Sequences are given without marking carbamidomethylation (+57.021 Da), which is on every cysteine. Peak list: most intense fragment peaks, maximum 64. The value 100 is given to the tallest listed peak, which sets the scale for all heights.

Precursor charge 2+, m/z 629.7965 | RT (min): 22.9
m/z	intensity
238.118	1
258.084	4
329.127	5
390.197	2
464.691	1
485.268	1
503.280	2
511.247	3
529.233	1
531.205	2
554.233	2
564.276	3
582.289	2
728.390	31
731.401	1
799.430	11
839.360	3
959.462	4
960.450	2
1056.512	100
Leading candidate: MAPCAPGAIGDAK
Probability correct: 0.99
PTMs: only the fixed ones
Theoretical neutral mass: 1257.5846 Da
Explained intensity: 90%
Backbone bonds with an ion: 7 of 12
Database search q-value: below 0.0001
Protein match: Methylglutaconyl-CoA hydratase (CCNA_02251, A0A0H3CA75)
Neutral mass: 1257.578 Da
Residues the ladder does not order: P6-A8, G10-K13
Assignments:
- 1056.512: y11
- 728.390: y8
- 799.430: y9
- 329.127: APC internal
- 959.462: y10
- 564.276: y12^2
- 511.247: PGAIGD internal
- 390.197: y4
- 503.280: y5
- 531.205: b5
- 485.268: y5-18

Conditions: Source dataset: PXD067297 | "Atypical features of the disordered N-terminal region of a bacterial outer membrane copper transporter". organism=Caulobacter vibrioides NA1000. Recorded for this sample: strain: NA1000; medium: PYE. Protease for the digest: trypsin. Instrument of acquisition: timsTOF Pro.